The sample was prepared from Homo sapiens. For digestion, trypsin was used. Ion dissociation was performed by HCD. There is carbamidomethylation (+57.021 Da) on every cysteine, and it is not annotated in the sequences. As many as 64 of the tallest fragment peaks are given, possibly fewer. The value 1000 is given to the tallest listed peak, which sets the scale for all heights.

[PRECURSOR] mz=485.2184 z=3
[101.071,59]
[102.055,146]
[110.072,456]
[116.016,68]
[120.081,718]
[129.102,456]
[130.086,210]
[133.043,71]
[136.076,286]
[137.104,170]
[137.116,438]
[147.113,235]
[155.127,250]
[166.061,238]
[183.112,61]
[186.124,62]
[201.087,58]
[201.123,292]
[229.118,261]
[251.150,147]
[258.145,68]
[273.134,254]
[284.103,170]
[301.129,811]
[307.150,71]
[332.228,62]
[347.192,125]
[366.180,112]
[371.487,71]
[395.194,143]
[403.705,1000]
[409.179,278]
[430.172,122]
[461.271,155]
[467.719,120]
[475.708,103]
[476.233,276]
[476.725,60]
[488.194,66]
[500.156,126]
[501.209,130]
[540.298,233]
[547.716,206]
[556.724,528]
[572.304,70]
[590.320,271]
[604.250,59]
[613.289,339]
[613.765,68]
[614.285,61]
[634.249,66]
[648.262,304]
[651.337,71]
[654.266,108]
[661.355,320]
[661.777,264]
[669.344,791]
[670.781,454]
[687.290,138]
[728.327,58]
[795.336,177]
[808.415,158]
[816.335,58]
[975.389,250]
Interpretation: IDIHSCN[+0.9840]HEAEK
Estimated confidence: 99%
Mods: deamidation on N7; Monoisotopic mass: 1452.6303 Da; Precursor error: +2.1 ppm; Matched intensity: 40%; Cleavages seen: 9 of 11; Protein match: Insulin-like growth factor 1 receptor (IGF1R, P08069); Taxon: Homo sapiens; Measured neutral mass: 1452.633 Da; Order not fixed by the main ion series: S5-C6, A10-E11
Peak assignments: 147.113 is y1; 347.192 is y3; 476.233 is y4; 613.289 is y5; 307.150 is y5^2+; 728.327 is y6; 975.389 is y8; 488.194 is y8^2+; 556.724 is y9^2+; 371.487 is y9^3+; 409.179 is y10^3+; 670.781 is y11^2+; 229.118 is b2; 654.266 is b11^2+; 129.102 is y1-H2O; 130.086 is y1-NH3; 258.145 is y2-H2O; 547.716 is y9-H2O^2+; 604.250 is y10-H2O^2+; 661.777 is y11-H2O^2+; 201.123 is a2; 366.180 is internal DIH; 500.156 is internal HSCN[+0.9840]; 102.055 is immonium E; 110.072 is immonium H; 133.043 is immonium C(cam)